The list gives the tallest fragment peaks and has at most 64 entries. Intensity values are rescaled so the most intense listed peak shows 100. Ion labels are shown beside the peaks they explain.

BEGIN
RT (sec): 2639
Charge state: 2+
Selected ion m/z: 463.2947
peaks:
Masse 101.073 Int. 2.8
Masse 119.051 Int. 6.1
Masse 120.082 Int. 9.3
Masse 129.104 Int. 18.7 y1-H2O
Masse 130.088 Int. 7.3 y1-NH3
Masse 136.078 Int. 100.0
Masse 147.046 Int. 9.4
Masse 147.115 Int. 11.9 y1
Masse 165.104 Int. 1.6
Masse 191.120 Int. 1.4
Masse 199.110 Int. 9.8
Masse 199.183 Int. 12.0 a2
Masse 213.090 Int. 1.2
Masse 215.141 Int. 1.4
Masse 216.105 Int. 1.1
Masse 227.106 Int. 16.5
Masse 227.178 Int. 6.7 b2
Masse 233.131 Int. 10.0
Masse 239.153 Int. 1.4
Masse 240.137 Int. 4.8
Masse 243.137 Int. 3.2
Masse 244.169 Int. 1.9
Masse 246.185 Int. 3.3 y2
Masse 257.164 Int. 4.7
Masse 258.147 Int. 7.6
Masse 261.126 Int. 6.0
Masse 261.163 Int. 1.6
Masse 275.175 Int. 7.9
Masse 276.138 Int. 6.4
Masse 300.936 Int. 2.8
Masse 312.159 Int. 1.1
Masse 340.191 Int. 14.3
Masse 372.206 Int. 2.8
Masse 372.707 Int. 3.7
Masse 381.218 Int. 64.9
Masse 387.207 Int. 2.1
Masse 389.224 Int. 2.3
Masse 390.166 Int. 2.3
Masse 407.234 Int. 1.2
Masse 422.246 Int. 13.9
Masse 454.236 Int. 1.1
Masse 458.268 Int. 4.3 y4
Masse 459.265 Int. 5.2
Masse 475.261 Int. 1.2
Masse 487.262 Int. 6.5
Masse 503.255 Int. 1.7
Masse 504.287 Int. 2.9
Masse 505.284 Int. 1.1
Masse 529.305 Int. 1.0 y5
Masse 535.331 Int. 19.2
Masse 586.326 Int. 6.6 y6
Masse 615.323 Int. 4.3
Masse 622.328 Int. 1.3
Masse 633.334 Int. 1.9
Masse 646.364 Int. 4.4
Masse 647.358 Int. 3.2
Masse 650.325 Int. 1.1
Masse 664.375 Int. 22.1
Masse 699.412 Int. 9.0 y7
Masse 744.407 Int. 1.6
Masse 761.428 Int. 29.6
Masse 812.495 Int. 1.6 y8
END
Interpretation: ILIGAPDVK
Match confidence: 90%
Calculated monoisotopic mass: 924.5644 Da
Precursor error: +11.3 ppm
Matched intensity: 16%
Bonds covered: 7 of 8
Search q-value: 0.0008
Residues the ladder does not order: P6-D7
Probable co-eluting peptide: YPELFQK, 2+, precursor 462.75. Ions: 261.126 = b2, 275.175 = y2, 422.246 = y3, 503.255 = b4, 535.331 = y4, 650.325 = b5, 664.375 = y5, 761.428 = y6

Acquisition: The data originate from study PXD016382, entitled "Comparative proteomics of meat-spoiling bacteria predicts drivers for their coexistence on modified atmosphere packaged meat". The sample: material: bacterial cells; medium: meat simulation medium; time: exponential growth phase. Enzyme used for proteolysis: trypsin. Setup: Q Exactive HF-X, HCD.